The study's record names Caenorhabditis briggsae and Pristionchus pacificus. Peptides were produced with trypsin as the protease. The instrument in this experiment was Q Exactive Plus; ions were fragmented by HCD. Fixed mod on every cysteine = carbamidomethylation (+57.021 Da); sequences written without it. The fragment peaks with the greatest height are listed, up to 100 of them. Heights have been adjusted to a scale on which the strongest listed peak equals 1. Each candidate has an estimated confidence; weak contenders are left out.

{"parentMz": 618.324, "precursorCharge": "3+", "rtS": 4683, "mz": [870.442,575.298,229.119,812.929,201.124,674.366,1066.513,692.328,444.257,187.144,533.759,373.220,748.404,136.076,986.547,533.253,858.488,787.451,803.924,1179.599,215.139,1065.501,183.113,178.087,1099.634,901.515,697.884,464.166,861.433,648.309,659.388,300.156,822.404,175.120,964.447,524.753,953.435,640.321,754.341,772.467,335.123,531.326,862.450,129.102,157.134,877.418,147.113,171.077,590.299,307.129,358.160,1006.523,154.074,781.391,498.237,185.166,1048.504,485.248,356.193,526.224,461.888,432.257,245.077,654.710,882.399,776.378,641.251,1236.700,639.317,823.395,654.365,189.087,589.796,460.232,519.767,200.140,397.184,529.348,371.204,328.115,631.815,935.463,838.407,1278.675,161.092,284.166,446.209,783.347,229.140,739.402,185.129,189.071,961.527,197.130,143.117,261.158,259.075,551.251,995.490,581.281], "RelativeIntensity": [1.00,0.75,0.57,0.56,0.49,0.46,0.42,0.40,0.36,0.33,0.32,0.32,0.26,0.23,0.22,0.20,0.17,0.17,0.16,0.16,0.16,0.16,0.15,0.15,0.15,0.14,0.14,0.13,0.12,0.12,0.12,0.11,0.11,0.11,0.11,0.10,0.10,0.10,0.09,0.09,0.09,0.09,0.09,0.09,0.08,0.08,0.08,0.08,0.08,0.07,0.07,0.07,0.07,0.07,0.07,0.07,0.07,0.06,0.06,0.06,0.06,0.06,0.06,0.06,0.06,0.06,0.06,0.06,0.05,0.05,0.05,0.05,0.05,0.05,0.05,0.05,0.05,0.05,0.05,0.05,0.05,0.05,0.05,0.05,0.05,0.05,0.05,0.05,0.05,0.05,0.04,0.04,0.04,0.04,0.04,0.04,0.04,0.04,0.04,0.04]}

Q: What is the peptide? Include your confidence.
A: IDETSAHLQALVMAPTR
Est. probability: 0.99

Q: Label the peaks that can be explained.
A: [(870.442, "y16(2+)"), (575.298, "y5"), (229.119, "b2"), (812.929, "y15(2+)"), (201.124, "a2"), (674.366, "y6"), (1066.513, "b10"), (444.257, "y4"), (533.759, "b10(2+)"), (373.220, "y3"), (748.404, "y14(2+)"), (986.547, "y9"), (858.488, "y8"), (787.451, "y7"), (803.924, "y15-H2O(2+)"), (1179.599, "b11"), (1099.634, "y10"), (697.884, "y13(2+)"), (861.433, "y16-H2O(2+)"), (175.120, "y1"), (524.753, "b10-H2O(2+)"), (754.341, "b7"), (157.134, "int AL-CO"), (171.077, "int TS-H2O"), (590.299, "b11(2+)"), (358.160, "b3"), (498.237, "b9(2+)"), (1048.504, "b10-H2O"), (356.193, "y3-NH3"), (245.077, "int DE"), (1236.700, "y11"), (654.365, "y12(2+)"), (189.087, "int TS"), (397.184, "int TSAH"), (1278.675, "b12"), (161.092, "int TS-CO"), (739.402, "y14-H2O(2+)"), (185.129, "int AL"), (995.490, "b9")]

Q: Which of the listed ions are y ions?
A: y1, y3, y4, y5, y6, y7, y8, y9, y10, y11, y12, y13, y14, y15 and y16.

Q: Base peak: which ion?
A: The peak at m/z 870.442 is y16(2+): the last 16 residues (DETSAHLQALVMAPTR), charge 2+.

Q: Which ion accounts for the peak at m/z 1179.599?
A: It is b11 at m/z 1179.599: the first 11 residues (IDETSAHLQAL), charge 1+.

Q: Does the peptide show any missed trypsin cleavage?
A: Missed cleavages: none.